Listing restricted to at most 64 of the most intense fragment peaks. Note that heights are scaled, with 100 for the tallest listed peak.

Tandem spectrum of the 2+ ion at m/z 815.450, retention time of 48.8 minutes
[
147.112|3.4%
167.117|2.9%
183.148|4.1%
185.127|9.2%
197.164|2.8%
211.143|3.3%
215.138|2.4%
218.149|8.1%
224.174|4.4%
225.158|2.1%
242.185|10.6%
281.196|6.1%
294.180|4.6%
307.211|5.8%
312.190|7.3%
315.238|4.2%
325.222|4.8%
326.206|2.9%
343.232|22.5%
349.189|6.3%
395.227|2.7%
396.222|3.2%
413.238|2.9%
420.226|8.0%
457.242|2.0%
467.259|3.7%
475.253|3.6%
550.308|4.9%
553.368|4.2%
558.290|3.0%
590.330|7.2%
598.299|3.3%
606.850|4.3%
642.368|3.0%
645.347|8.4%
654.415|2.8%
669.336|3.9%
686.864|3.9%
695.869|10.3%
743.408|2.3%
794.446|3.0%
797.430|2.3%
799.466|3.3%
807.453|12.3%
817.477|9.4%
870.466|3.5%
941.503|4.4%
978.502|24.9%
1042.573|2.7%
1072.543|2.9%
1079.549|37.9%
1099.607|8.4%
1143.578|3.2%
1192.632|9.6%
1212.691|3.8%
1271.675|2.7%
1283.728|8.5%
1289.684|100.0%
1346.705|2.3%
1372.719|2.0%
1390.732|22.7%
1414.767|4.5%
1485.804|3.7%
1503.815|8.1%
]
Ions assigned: none
Peptide matches: no peptide assigned

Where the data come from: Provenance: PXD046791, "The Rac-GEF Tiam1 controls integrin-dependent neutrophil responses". Sample from Mus musculus. Conditions of this sample: material: neutrophils; treatment: fMLP; bait GST-Rac1-G15A; extract: GST-Rac1-G15A pull-down, high-pH reversed-phase fractions. Proteins were cut into peptides with trypsin. Instrument: Orbitrap Fusion Lumos, HCD.